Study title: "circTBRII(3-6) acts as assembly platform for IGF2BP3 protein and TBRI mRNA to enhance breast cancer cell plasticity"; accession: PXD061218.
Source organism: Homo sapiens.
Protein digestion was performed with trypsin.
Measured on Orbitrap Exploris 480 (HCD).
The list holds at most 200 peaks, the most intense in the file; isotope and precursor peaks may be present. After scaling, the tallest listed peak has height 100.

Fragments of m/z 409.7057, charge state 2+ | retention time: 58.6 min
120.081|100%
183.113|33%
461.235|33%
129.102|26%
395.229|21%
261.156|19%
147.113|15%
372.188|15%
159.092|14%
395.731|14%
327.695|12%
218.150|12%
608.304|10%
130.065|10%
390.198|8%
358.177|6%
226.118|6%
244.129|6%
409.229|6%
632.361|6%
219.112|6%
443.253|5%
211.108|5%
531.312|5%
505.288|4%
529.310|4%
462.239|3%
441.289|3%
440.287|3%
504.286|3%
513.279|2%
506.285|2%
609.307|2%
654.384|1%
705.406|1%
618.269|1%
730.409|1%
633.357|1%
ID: [-17.0265]-QVFAENK
Est. probability: 99%
Modifications: cyclisation to pyroglutamate on the N-terminus
Precursor error: -0.2 ppm
Matched intensity: 68%
Taxon: Homo sapiens
Precursor neutral mass: 817.397 Da
Order taken from the database: Q1-V2
Identified fragments: 120.081 immonium F, 129.102 y1-H2O, 147.113 y1, 183.113 a2, 211.108 b2, 219.112 internal-FA, 244.129 y2-NH3, 261.156 y2, 358.177 b3, 372.188 y3-H2O, 390.198 y3, 461.235 y4, 462.239 y4 isotope, 608.304 y5, 609.307 y5 isotope